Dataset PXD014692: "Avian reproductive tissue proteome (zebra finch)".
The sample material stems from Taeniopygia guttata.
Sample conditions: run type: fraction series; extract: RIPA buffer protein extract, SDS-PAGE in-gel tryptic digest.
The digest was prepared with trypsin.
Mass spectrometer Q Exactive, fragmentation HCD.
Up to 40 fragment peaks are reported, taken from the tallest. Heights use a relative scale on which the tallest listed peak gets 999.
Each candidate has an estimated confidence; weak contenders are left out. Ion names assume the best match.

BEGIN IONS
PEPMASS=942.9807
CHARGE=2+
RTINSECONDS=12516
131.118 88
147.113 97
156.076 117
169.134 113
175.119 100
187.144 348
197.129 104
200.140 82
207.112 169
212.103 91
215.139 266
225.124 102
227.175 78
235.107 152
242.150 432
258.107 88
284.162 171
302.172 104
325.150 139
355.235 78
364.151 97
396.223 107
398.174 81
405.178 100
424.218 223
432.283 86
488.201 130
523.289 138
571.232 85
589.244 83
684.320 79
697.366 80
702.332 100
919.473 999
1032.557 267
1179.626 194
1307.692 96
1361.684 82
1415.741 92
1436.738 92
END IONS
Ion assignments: 147.113 -> y1 +K; 432.283 -> y4 +TIA; 919.473 -> y8; 1032.557 -> y9 +L; 1179.626 -> y10 +F; 1307.692 -> y11 +Q; 1436.738 -> y12 +E; 215.139 -> b2 +TL; 302.172 -> b3 +S; 200.140 -> y2-H2O; 197.129 -> b2-H2O; 284.162 -> b3-H2O; 187.144 -> a2; 207.112 -> internal SF-CO; 235.107 -> internal SF; 258.107 -> internal EQ; 364.151 -> internal SFE; 405.178 -> internal FEQ; 488.201 -> internal PMMQ; 589.244 -> internal PMMQT; 702.332 -> internal PMMQTI
Best match: TLSFEQFLPMMQTIAK
P(correct): 99%
Competing matches: n/a
PTMs: none; Elemental formula: C86H137N19O24S2; Calculated mass: 1883.9525 Da; Share of listed intensity explained: 62%; Cleavages seen: 9 of 15; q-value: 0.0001; Precursor neutral mass: 1883.947 Da